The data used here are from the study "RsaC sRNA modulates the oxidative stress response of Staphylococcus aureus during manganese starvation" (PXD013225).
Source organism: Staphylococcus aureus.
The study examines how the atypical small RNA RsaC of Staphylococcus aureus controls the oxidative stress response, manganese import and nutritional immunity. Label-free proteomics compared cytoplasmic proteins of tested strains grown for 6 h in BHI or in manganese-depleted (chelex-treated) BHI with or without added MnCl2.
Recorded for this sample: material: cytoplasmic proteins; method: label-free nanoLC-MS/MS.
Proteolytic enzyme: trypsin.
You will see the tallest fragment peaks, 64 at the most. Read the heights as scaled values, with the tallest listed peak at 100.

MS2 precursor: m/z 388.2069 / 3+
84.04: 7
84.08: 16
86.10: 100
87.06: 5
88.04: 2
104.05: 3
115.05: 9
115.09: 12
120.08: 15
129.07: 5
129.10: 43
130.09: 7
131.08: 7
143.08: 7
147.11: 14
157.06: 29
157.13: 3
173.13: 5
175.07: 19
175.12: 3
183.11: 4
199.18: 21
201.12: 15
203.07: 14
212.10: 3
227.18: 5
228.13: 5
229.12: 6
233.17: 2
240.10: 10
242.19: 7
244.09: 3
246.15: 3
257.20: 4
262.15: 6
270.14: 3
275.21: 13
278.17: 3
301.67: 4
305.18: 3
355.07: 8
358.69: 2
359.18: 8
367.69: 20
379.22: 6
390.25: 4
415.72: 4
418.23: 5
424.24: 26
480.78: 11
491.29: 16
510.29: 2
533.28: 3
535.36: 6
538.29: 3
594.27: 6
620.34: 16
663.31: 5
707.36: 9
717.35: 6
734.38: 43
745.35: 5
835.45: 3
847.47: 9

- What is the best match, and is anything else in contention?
  SDIINETKSR (prob. 0.99)

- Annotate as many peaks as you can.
  86.10 imm(L/I); 734.38 y6; 424.24 y7++; 199.18 int II-CO; 367.69 y6++; 175.07 a2; 491.29 y4; 84.08 imm(K-NH3); 620.34 y5; 201.12 int DI-CO; 203.07 b2; 480.78 y8++; 847.47 y7; 359.18 y6-NH3++; 84.04 imm(E-H2O); 717.35 y6-NH3; 262.15 y2; 229.12 int DI; 228.13 int IN; 87.06 imm(N); 227.18 int II; 390.25 y3; 415.72 y7-NH3++; 301.67 y5-H2O++; 175.12 y1; 244.09 int NE; 538.29 y9++; 246.15 y4++; 88.04 imm(D); 358.69 y6-H2O++

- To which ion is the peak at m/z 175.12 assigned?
  Ion: y1. m/z: 175.12. Corresponds to the last residue (R), charge 1+.

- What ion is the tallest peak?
  m/z 86.10, ion imm(L/I), the immonium ion of leucine or isoleucine.

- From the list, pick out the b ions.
  b2.

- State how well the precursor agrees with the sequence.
  -0.1 ppm, based on a calculated m/z of 388.2069.